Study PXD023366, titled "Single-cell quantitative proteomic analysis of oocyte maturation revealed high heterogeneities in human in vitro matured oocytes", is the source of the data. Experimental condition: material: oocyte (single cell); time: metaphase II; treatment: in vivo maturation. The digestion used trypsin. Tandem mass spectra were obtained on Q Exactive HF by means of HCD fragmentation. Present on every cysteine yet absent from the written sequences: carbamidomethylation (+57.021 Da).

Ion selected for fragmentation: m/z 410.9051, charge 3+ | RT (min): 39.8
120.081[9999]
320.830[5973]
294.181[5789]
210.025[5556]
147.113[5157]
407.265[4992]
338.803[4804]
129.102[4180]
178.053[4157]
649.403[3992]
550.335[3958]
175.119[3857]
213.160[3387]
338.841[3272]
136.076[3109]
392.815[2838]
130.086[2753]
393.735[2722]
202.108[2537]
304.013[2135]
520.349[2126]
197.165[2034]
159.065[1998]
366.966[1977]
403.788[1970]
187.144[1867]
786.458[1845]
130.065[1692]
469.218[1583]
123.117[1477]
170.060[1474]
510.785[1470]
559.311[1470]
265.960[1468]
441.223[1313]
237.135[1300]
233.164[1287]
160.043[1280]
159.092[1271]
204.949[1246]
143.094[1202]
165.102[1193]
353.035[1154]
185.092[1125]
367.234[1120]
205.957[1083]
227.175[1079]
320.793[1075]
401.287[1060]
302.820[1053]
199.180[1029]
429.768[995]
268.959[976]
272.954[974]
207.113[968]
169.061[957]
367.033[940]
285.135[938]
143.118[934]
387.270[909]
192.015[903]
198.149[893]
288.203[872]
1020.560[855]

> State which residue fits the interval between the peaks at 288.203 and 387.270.
A gap of 99.067 fits valine (V), residue mass 99.068.

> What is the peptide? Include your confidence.
1. IPSFHVYVLR, 0.99

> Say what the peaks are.
imm. F at 120.08, y5 at 649.40, y4 at 550.34, y1 at 175.12, imm. Y at 136.08, y6 2+ at 393.74, y6 at 786.46, PSFH internal at 469.22, y8 2+ at 510.79, y9 2+ at 559.31, y3 at 387.27, y2 at 288.20, y8 at 1020.56

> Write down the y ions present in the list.
y1, y2, y3, y4, y5, y6, y8 and y9.

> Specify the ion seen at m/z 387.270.
The peak at m/z 387.270 is the ion y3, which here means the last 3 residues (VLR), charge 1+.